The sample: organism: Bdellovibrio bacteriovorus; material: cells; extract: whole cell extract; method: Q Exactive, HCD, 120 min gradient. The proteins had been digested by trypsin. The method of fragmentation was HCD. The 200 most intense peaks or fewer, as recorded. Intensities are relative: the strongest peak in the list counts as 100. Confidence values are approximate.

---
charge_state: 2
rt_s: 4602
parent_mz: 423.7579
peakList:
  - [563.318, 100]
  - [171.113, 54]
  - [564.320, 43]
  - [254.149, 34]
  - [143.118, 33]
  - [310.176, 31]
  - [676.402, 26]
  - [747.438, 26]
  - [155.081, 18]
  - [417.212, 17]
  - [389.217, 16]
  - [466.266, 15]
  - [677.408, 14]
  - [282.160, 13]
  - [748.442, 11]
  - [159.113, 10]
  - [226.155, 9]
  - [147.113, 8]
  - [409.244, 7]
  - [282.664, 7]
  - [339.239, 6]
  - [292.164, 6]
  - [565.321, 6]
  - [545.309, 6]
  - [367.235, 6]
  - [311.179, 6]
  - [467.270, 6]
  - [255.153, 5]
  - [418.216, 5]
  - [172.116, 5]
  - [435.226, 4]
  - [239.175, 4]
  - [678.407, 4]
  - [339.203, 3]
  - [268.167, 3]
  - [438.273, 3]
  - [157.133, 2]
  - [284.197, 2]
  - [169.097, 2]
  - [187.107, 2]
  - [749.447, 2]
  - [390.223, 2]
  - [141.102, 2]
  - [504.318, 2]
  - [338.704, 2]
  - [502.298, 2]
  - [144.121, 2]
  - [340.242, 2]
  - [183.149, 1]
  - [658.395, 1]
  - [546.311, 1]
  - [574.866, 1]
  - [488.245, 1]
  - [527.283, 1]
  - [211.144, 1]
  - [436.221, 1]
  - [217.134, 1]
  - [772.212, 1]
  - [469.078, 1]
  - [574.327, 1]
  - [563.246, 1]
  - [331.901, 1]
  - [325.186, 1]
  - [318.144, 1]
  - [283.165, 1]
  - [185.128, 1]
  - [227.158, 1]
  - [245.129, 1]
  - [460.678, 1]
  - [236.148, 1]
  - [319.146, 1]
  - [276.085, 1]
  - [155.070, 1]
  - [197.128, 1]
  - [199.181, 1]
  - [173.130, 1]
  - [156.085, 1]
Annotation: 147.113 (y1), 310.176 (y2), 409.244 (y3), 466.266 (y4), 563.318 (y5), 282.160 (y5++), 676.402 (y6), 338.704 (y6++), 747.438 (y7), 171.113 (b2), 284.197 (b3), 438.273 (b5), 292.164 (y2-H2O), 143.118 (a2), 155.081 (internal-PG), 157.133 (internal-AL-CO), 183.149 (internal-LP-CO), 185.128 (internal-AL), 211.144 (internal-LP), 254.149 (internal-PGV), 268.167 (internal-LPG), 339.203 (internal-ALPG), 367.235 (internal-LPGV), 417.212 (internal-PGVY), 144.121 (a2 isotope), 156.085 (internal-PG isotope), 172.116 (b2 isotope), 255.153 (internal-PGV isotope), 282.664 (y5++ isotope), 283.165 (y5++ 2nd isotope), 311.179 (y2 isotope), 418.216 (internal-PGVY isotope), 467.270 (y4 isotope), 564.320 (y5 isotope), 565.321 (y5 2nd isotope), 677.408 (y6 isotope), 678.407 (y6 2nd isotope), 748.442 (y7 isotope), 749.447 (y7 2nd isotope)
First choice: VALPGVYK (confidence 99%)
PTMs: none; Calculated mass: 845.5011 Da; Precursor mass error: +0.2 ppm; Backbone bonds with an ion: 7 of 7; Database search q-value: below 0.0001; Stretches of unproven order: none